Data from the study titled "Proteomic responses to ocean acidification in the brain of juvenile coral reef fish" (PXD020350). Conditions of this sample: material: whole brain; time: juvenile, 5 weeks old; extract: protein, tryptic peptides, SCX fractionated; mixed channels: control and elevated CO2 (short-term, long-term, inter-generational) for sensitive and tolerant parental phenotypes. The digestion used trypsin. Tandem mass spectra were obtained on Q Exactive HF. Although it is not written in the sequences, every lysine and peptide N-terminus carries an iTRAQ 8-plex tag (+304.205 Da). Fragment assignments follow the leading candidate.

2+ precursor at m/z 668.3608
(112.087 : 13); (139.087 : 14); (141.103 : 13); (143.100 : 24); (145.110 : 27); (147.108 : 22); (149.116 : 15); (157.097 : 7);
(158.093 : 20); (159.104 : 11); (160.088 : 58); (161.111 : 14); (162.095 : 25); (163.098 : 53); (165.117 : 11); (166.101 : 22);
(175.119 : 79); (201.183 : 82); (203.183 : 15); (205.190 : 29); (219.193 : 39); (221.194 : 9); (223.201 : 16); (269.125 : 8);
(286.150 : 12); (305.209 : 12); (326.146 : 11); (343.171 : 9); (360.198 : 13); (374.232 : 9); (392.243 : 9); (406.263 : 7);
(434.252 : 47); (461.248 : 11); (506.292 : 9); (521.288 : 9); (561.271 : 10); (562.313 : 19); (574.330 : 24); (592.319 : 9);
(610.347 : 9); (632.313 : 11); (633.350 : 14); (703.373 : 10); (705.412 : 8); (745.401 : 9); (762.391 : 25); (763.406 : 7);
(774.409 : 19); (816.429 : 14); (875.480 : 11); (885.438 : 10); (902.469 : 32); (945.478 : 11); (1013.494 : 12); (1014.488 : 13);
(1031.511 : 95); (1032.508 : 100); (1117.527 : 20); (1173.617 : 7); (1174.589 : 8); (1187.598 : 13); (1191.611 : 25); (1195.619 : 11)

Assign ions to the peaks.
175.12 = y1 | 360.20 = y3 | 461.25 = y4 | 574.33 = y5 | 703.37 = y6 | 774.41 = y7 | 902.47 = y8 | 434.25 = b1 | 562.31 = b2 | 633.35 = b3 | 762.39 = b4 | 875.48 = b5 | 158.09 = y1-NH3 | 286.15 = y2-NH3 | 343.17 = y3-NH3 | 885.44 = y8-NH3 | 406.26 = a1 | 112.09 = imm. R-NH3

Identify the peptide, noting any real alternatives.
EQAELTGQR
How sure: confident, 99%